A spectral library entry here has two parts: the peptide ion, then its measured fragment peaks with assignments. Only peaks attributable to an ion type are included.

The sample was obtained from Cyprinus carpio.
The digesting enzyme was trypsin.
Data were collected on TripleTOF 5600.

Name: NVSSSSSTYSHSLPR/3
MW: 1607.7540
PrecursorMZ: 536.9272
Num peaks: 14
186.13 80 a2
214.12 39 b2
385.25 27 y3
472.29 46 y4
567.78 19 y10^2
609.35 59 y5
654.82 19 y12^2
696.37 73 y6
698.33 100 y13^2
859.44 48 y7
942.48 13 y8-H2O
960.49 52 y8
1047.53 86 y9
1134.55 66 y10
Est. probability: 0.99

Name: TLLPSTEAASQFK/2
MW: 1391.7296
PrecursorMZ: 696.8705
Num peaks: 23
129.10 2 y1-H2O
147.11 3 y1
187.14 11 a2
215.14 21 b2
286.14 3 int. PST
294.18 2 y2
328.23 6 b3
404.23 3 y3-H2O
405.22 3 y3-NH3
422.23 2 y3
486.22 4 int. PSTEA
533.27 19 y10^2
580.31 6 y5
589.82 3 y11^2
651.36 9 y6
762.37 4 y7-H2O
780.39 5 y7
881.43 13 y8
950.44 3 y9-H2O
968.48 18 y9
1047.52 5 y10-H2O
1065.52 100 y10
1178.61 6 y11
Est. probability: 0.99

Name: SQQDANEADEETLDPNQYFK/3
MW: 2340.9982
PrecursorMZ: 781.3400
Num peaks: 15
216.10 14 b2
294.18 11 y2
430.16 14 int. DANE
503.23 14 int. PNQY
585.31 14 y4
644.28 14 b6
683.31 10 y11-H2O^2
773.31 30 b7
779.38 20 y6-NH3
796.39 100 y6
844.33 7 b8
911.42 60 y7
1024.51 26 y8
1088.39 12 b10
1125.54 10 y9
Est. probability: 0.99

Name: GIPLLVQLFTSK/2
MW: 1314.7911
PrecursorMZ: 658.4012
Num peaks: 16
120.08 16 immonium F
183.15 24 int. IP-CO
211.14 40 int. IP
228.14 17 int. VQ
336.16 16 int. FTS
381.25 17 b4
411.74 17 y7^2
482.26 24 y4
573.35 97 y10^2
595.34 40 y5
706.37 32 y6-NH3
723.41 40 y6
822.48 90 y7
935.56 100 y8
1048.65 71 y9
1145.70 39 y10
Est. probability: 0.99

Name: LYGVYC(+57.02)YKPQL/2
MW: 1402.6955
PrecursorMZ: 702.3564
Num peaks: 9
249.16 100 a2
277.15 69 b2
334.17 43 b3
357.22 72 y3
596.31 18 b5
648.37 43 y5
808.39 69 y6
971.45 61 y7
1127.57 77 y9
Est. probability: 0.99